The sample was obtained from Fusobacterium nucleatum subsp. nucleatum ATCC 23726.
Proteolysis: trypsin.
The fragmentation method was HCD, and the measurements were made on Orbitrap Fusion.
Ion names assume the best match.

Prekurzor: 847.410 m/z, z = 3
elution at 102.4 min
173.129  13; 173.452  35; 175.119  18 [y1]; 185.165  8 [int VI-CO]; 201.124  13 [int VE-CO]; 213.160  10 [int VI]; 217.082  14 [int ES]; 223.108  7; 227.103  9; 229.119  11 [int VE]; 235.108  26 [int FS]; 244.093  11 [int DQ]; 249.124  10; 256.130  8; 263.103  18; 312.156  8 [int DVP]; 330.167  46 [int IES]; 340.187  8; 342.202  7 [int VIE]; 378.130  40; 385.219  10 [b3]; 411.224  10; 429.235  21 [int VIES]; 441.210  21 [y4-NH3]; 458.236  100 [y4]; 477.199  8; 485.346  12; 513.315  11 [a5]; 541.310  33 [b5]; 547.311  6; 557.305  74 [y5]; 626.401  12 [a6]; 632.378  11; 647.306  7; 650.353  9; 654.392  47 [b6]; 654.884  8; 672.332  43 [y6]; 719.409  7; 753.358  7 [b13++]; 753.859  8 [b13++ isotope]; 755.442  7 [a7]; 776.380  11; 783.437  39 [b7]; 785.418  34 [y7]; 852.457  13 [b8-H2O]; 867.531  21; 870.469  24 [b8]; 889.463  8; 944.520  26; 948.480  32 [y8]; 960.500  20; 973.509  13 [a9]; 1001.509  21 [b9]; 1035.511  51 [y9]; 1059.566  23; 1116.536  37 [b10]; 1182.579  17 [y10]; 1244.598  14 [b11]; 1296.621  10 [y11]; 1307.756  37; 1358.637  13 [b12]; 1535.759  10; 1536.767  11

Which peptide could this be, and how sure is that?
1. RVEGVIESMDQNFSYLDVPGER - very strong

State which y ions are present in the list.
y1, y4, y5, y6, y7, y8, y9, y10 and y11.